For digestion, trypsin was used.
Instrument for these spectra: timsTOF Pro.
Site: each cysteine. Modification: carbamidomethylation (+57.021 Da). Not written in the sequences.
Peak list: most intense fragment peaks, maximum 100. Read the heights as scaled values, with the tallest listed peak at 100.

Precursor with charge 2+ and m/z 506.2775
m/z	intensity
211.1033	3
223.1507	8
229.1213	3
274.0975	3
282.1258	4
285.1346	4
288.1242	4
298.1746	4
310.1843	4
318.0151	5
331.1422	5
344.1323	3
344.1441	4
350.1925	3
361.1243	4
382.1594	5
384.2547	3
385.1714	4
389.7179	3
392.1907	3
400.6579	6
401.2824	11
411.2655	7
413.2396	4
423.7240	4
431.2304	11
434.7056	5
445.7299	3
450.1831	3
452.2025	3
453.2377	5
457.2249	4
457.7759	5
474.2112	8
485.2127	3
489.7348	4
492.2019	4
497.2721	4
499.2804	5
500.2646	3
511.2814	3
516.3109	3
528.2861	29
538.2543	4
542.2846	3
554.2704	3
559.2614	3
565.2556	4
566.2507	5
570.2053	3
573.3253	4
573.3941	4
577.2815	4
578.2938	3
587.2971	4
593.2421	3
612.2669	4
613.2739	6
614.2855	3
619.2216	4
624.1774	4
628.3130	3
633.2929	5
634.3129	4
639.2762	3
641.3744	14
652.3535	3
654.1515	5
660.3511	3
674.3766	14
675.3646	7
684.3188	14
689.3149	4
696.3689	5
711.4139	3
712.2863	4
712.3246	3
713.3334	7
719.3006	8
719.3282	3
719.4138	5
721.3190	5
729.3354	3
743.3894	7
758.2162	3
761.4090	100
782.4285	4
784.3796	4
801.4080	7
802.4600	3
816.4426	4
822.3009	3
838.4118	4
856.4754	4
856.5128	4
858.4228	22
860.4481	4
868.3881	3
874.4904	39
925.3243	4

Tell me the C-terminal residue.
Arginine, R.

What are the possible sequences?
#1 HLSTGDLLR, probability 0.99

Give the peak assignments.
223.1507 a2; 310.1843 a3; 384.2547 y3-NH3; 401.2824 y3; 497.2721 precursor-H2O++; 499.2804 y4-NH3; 516.3109 y4; 573.3253 y5; 674.3766 y6; 743.3894 y7-H2O; 761.4090 y7; 856.4754 y8-H2O; 874.4904 y8

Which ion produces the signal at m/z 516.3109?
The annotation at m/z 516.3109 is y4, which stands for the last 4 residues (DLLR), charge 1+.

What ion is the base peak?
The ion observed at m/z 761.4090 is y7. It represents the last 7 residues (STGDLLR), charge 1+.